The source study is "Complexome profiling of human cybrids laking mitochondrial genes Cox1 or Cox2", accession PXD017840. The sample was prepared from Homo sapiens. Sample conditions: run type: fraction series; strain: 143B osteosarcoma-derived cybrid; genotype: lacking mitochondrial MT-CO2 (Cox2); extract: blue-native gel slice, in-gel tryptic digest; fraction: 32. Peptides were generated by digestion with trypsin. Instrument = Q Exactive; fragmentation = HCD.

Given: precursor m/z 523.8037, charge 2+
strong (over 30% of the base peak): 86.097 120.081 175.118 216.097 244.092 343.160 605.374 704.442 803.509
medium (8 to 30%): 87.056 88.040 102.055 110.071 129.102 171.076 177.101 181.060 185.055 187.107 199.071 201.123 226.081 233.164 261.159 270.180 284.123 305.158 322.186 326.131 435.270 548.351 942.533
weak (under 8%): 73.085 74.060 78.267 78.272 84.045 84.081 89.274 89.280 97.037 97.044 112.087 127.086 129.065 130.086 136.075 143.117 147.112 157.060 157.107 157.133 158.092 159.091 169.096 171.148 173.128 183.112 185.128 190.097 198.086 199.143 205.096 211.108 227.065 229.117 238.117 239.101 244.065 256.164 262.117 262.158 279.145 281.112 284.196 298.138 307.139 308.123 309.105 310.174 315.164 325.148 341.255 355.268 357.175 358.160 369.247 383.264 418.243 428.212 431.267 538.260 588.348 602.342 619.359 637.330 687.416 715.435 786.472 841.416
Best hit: NEVVGLIFR 99%
Mods: none
Precursor error: +0.8 ppm
Share of listed intensity explained: 73%
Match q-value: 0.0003
Interpreted peaks: 84.045 is E-H2O immonium, 86.097 is L/I immonium, 87.056 is a1, 102.055 is E immonium, 112.087 is R-NH3 immonium, 120.081 is F immonium, 157.107 is y1-H2O, 158.092 is y1-NH3, 171.148 is internal VV-CO, 175.118 is y1, 199.143 is internal VV, 201.123 is internal EV-CO, 211.108 is internal EV-H2O, 216.097 is a2, 226.081 is b2-H2O, 227.065 is b2-NH3, 229.117 is internal EV, 233.164 is internal IF-CO, 244.092 is b2, 256.164 is internal VVG, 261.159 is internal IF, 270.180 is internal VGL, 284.196 is internal GLI, 305.158 is y2-NH3, 315.164 is a3, 322.186 is y2, 325.148 is b3-H2O, 326.131 is b3-NH3, 343.160 is b3, 369.247 is internal VVGL, 383.264 is internal VGLI, 418.243 is y3-NH3, 435.270 is y3, 548.351 is y4, 588.348 is y5-NH3, 605.374 is y5, 687.416 is y6-NH3, 704.442 is y6, 803.509 is y7
Probably co-isolated: GFGFVSFER [z=2] - 205.096 is b2, 262.117 is b3, 538.260 is y4, 637.330 is y5, 841.416 is y7